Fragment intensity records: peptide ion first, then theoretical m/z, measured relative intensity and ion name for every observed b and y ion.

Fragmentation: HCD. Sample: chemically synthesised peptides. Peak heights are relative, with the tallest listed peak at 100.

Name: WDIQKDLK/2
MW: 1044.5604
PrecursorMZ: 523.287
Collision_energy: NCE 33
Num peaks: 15
147.113 62 y(1)
260.197 100 y(2)
302.114 46 b(2)
372.734 6 y(6)(2+)
375.224 23 y(3)
415.198 8 b(3)
430.248 4 y(7)(2+)
503.319 23 y(4)
543.256 6 b(4)
631.377 27 y(5)
671.351 3 b(5)
744.461 57 y(6)
786.378 39 b(6)
859.488 79 y(7)
899.462 7 b(7)

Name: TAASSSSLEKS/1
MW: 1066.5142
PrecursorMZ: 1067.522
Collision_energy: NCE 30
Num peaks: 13
234.145 100 y(2)
331.161 49 b(4)
363.187 56 y(3)
476.271 47 y(4)
563.304 88 y(5)
592.257 53 b(7)
650.336 93 y(6)
705.341 52 b(8)
737.368 67 y(7)
824.400 45 y(8)
834.384 79 b(9)
895.437 70 y(9)
962.479 34 b(10)

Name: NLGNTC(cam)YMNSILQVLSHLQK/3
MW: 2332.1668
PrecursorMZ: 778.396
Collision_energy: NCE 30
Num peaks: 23
147.113 22 y(1)
228.134 100 b(2)
275.171 19 y(2)
285.156 18 b(3)
388.255 22 y(3)
525.314 28 y(4)
533.324 10 y(9)(2+)
612.346 66 y(5)
690.404 10 y(12)(2+)
725.430 68 y(6)
755.924 22 y(13)(2+)
824.499 63 y(7)
837.456 41 y(14)(2+)
917.471 39 y(15)(2+)
952.557 54 y(8)
967.995 30 y(16)(2+)
1025.016 9 y(17)(2+)
1053.527 91 y(18)(2+)
1065.641 93 y(9)
1178.726 10 y(10)
1265.758 25 y(11)
1379.801 25 y(12)
1510.841 8 y(13)